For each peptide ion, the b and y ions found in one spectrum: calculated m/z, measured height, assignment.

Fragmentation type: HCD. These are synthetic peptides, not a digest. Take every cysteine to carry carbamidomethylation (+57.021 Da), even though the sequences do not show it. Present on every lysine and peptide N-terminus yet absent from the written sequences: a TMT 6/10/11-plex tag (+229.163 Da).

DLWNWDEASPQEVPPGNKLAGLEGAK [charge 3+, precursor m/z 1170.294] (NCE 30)
345.197 5 b1
376.276 5 y1
458.281 6 b2
504.334 6 y3
633.377 3 y4
644.361 7 b3
672.934 2 y9 2+
729.956 1 y10 2+
746.461 1 y5
758.403 7 b4
803.482 6 y6
806.993 4 y12 2+
855.519 100 y13 2+
874.520 6 y7
905.054 8 y14 2+
944.483 5 b5
969.575 2 y15 2+
987.604 4 y8
1059.510 12 b6
1082.130 16 y17 2+
1125.646 6 y18 2+
1161.165 3 y19 2+
1188.552 7 b7
1225.686 6 y20 2+
1259.589 12 b8
1261.639 3 b18 2+
1283.200 3 y21 2+
1318.182 1 b19 2+
1346.621 25 b9
1353.700 1 b20 2+
1376.240 1 y22 2+
1433.261 1 y23 2+
1515.926 2 y11
1612.979 3 y12
1700.775 4 b12
1710.031 16 y13
1799.844 8 b13

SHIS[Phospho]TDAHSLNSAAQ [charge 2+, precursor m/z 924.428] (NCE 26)
218.114 4 y2
317.202 5 b1
376.183 4 y4
454.261 8 b2
490.226 9 y5
567.345 7 b3
579.761 4 b8 2+
679.819 4 b10 2+
690.342 11 y7
736.840 30 b11 2+
780.356 11 b12 2+
815.875 22 b13 2+
827.401 9 y8
851.393 100 b14 2+
898.438 9 y9
950.418 12 b6
1021.455 5 b7
1158.514 8 b8

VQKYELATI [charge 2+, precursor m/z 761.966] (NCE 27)
233.150 6 y2
304.187 1 y3
329.239 12 b1
457.297 4 b2
489.313 6 b4 2+
553.834 37 b5 2+
610.376 51 b6 2+
645.895 100 b7 2+
696.419 87 b8 2+
814.555 1 b3
1066.635 2 y7
1106.661 1 b5
1194.693 4 y8
1219.745 1 b6
1290.782 1 b7

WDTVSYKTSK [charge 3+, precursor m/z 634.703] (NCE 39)
376.276 34 y1
416.250 36 b1
461.310 16 y4 2+
463.308 38 y2
531.276 100 b2
542.842 17 y5 2+
564.355 49 y3
586.358 34 y6 2+
632.324 38 b3
635.892 19 y7 2+
669.877 18 b7 2+
686.416 62 y8 2+
720.400 6 b8 2+
731.393 23 b4
743.930 37 y9 2+
763.916 5 b9 2+
818.425 15 b5
921.613 8 y4
981.488 6 b6
1084.677 4 y5
1171.709 10 y6

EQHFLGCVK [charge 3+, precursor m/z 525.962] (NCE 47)
312.669 21 b3 2+
359.213 38 b1
376.276 28 y1
386.203 3 b4 2+
475.344 13 y2
487.271 100 b2
624.330 32 b3
635.375 5 y3
692.396 18 y4
771.399 2 b4
805.480 5 y5